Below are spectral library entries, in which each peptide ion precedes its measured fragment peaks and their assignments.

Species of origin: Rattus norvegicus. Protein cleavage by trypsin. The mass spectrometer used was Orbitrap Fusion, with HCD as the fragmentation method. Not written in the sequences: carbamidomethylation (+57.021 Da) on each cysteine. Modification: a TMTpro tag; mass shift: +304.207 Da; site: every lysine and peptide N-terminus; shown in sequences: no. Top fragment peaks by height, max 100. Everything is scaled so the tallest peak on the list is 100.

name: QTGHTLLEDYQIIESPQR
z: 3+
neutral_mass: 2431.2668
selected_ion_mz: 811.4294
mz: [406.223,415.228,364.704,350.707,591.342,487.262,650.347,393.215,462.765,448.767,729.390,471.770,392.226,401.231,842.473,383.204,175.119,616.305,1133.595,1377.665,970.531,400.230,1248.622,728.402,592.833,528.312,1491.752,641.342,457.773,534.321,433.273,449.757,1490.747,1466.820,305.215,470.236,226.119,451.320,1465.817,215.139,519.307,796.410,404.283,230.170,700.407,1604.835,435.759,136.076,173.501,187.144,829.449,292.129,1461.805,358.161,732.381,953.508,514.314,717.881,740.392,795.909,1463.813,1603.835,583.828,731.880,243.134,407.156,942.533,221.103,1460.800,573.332,258.659,366.178,199.181,405.721,193.108,167.093,239.114,195.088,1360.651,233.180,304.162,522.357,286.151,598.294,688.867,414.727,158.092,649.283,787.407,708.876,251.103,268.140,340.198,688.367,793.434,1359.653,376.288,505.309,924.523,341.702]
intensity: [100,92,64,57,46,40,34,33,32,31,29,27,24,24,23,21,19,18,18,15,14,13,13,12,12,12,11,11,11,11,10,10,9,8,8,7,7,7,6,6,6,6,6,6,6,6,6,6,6,5,5,5,5,5,5,5,5,4,4,4,4,4,4,4,4,4,4,4,4,3,3,3,3,3,3,3,3,3,3,3,3,3,3,3,3,3,3,3,3,2,2,2,2,2,2,2,2,2,2,2]
annotation: ["b_5-H2O++","b_5++","b_4++",null,"b_3+","y_4+","b_9++",null,"b_6-H2O++",null,"y_6+","b_6++",null,null,"y_7+","y_3-NH3+","y_1+","y_5+","y_9+","y_11+","y_8+","y_3+","y_10+","b_4+","b_8++","b_7++","y_12+ 13C","b_9-H2O++",null,"b_2+","b_1+",null,"y_12+",null,"whole tag","y_4-NH3+","int PQ",null,null,"int TL","b_7-H2O++","b_11++ 13C",null,null,"a_4+","y_13+ 13C",null,"Imm-Y",null,"int TL-CO","b_5+","int YQ",null,"int LED","b_10++ 13C","y_8-NH3+",null,null,null,"b_11++",null,"y_13+","b_8-H2O++","b_10++","int LE","int DYQ","b_6+","int HT-H2O",null,"b_3-H2O+",null,null,null,null,null,"int GH-CO","int HT","int GH","y_11-H2O+ 13C",null,null,null,"y_2-NH3+","y_5-H2O+",null,null,"y_1-NH3+",null,null,null,null,null,null,null,null,"y_11-H2O+",null,null,"b_6-H2O+",null]
Confidence: almost certain, 99%